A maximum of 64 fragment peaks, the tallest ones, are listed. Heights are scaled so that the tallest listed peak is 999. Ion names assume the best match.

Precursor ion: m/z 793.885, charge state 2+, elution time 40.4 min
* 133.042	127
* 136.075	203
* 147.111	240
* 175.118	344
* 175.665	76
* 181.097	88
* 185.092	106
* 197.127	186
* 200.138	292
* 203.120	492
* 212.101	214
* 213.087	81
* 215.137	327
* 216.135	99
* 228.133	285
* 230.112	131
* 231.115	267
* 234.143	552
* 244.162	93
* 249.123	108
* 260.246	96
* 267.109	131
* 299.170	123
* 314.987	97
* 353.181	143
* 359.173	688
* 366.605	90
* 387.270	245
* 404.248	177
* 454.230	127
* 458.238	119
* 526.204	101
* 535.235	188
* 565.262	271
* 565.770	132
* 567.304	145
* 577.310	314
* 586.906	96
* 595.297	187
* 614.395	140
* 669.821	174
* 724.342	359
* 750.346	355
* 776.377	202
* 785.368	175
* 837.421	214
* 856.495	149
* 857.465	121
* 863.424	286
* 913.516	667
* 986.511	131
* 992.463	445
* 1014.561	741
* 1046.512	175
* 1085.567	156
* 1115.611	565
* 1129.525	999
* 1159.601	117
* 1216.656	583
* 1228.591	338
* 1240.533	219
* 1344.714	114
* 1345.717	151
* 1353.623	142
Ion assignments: 147.111 y(1) +K, 234.143 y(2) +S, 404.248 y(4) +GI, 750.346 y(7) +GC[Carbamidomethyl]E, 863.424 y(8) +L, 992.463 y(9) +E, 1129.525 y(10) +H, 565.262 y(10)²⁺, 1228.591 y(11) +V, 231.115 b(2) +MV, 359.173 b(3) +Q, 458.238 b(4) +V, 595.297 b(5) +H, 724.342 b(6) +E, 837.421 b(7) +L, 1240.533 b(11), 1353.623 b(12) +I, 216.135 y(2)-H2O, 669.821 y(12)-H2O²⁺, 203.120 a(2), 567.304 a(5), 785.368 p-NH3²⁺, 200.138 internal VQ-CO, 228.133 internal VQ, 267.109 internal HE, 133.042 C(cam) immonium
Best candidate: MVQVHELGC[Carbamidomethyl]EGISK
Certainty: 0.99
Modified residues: carbamidomethylation on C9
Molecular formula: C66H111N19O22S2
Monoisotopic mass: 1585.7592 Da
Explained intensity: 50%
Bond coverage: 10 of 13
Protein match: Protein transport protein Sec23A (SEC23A, Q15436)
Protein's organism: Homo sapiens
Order taken from the database: M1-V2, G8-E10

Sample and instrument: The sample originates from Homo sapiens. The sample: material: retinal pigment epithelium, organelle-enriched fraction; clinical group: early AMD (Minnesota Grading System stage 2). Proteolysis: trypsin. Data were collected on Orbitrap Fusion Lumos.